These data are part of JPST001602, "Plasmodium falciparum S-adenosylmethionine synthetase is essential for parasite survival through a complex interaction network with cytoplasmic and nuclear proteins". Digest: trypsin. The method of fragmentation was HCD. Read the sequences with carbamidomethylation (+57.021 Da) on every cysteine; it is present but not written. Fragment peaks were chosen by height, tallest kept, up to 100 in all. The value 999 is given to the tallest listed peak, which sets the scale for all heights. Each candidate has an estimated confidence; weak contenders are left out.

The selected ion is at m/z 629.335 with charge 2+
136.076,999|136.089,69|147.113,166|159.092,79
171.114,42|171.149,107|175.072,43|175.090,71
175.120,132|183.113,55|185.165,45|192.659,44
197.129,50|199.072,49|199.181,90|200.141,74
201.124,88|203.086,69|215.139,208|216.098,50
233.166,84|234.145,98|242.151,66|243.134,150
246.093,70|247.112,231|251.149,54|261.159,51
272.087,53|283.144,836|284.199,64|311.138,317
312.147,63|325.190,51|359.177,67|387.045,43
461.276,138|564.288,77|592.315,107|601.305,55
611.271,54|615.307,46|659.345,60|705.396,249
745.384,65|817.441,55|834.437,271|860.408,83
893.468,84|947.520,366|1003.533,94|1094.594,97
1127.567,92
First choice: YFIELMNLSK
Match probability: 99%
Calculated monoisotopic mass: 1256.6475 Da
Explained intensity: 64%
Observed mass: 1256.655 Da
Residues the ladder does not order: N7-L8
What each peak is: 136.076 = immonium Y, 283.144 = a2, 947.520 = y8, 311.138 = b2, 834.437 = y7, 705.396 = y6, 215.139 = internal IE-28, 147.113 = y1, 243.134 = internal IE, 461.276 = y4, 592.315 = y5, 234.145 = y2, 1094.594 = y9, 201.124 = internal LS, 233.166 = internal FI-28, 359.177 = internal LMN, 183.113 = internal LS-18, 261.159 = internal FI